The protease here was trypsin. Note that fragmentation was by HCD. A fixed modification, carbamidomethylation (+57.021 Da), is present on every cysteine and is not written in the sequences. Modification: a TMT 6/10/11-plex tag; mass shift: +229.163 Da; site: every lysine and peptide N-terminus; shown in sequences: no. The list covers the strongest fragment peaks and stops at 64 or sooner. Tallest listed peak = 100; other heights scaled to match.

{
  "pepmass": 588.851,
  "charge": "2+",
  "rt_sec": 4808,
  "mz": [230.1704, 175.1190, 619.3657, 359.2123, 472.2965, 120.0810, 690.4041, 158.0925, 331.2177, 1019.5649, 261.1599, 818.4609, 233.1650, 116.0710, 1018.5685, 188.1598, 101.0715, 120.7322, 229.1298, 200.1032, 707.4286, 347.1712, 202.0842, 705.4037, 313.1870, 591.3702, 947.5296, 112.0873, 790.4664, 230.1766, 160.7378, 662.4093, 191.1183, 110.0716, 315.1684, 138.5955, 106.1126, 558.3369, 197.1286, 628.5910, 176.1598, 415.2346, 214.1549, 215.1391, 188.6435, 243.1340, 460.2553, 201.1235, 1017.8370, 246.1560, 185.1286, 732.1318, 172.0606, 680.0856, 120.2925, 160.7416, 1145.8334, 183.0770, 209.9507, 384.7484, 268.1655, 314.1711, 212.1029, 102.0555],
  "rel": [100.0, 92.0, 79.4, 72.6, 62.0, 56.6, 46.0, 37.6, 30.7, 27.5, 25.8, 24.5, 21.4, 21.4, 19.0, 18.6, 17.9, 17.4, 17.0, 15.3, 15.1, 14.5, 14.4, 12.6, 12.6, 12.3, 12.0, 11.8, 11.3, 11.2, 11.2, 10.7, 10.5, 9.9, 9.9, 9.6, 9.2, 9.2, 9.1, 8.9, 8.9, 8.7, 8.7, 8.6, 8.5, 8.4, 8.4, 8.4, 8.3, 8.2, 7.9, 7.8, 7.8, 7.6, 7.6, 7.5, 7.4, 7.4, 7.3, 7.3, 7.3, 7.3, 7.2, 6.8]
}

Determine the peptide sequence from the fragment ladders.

With a charge of 2+, the precursor at m/z 588.851 amounts to 1175.687 Da as a neutral molecule.

y ladder, starting at 19.018 for water plus a proton, read from the C-terminus:
y1 175.1190: +156.1012 = R
y2 246.1560: +71.0370 = A
y? 558.3369: +312.1809 = a stretch that the mass alone does not identify
y? 705.4037: +147.0668 = F
What is left from the last y ion to MH+: 471.29 = a gap that fits E + L/I, after taking off the terminal +229.16 (order open)

Beginning at a proton (1.007), read the b ions from the N-terminus:
b1 359.2123: +358.2050 = E with the terminal +229.16
b2 472.2965: +113.0842 = L/I
b3 619.3657: +147.0692 = F
b4 690.4041: +71.0384 = A
b5 818.4609: +128.0568 = Q
Taking water and the last b ion from MH+ leaves 340.22 = a stretch that the mass alone does not identify

Between the cleavages of b 818.4609 and y 246.1560, by the precursor mass: 113.09 = L/I

Assigned peptide ELFAQLAR, theoretical mass 1175.687 Da. These steps cannot tell L from I.

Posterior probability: 0.99
Ions assigned:
| m/z | ion |
|---|---|
| 101.0715 | immonium Q |
| 102.0555 | immonium E |
| 112.0873 | immonium R-NH3 |
| 120.0810 | immonium F |
| 158.0925 | y(1)-NH3 |
| 175.1190 | y(1) |
| 185.1286 | internal LA |
| 200.1032 | internal AQ |
| 229.1298 | y(2)-NH3 |
| 230.1704 | whole tag |
| 233.1650 | internal LF-CO |
| 246.1560 | y(2) |
| 261.1599 | internal LF |
| 313.1870 | internal AQL |
| 331.2177 | a(1) |
| 347.1712 | internal FAQ |
| 359.2123 | b(1) |
| 460.2553 | internal LFAQ |
| 472.2965 | b(2) |
| 558.3369 | y(5) |
| 591.3702 | a(3) |
| 619.3657 | b(3) |
| 662.4093 | a(4) |
| 690.4041 | b(4) |
| 705.4037 | y(6) |
| 790.4664 | a(5) |
| 818.4609 | b(5) |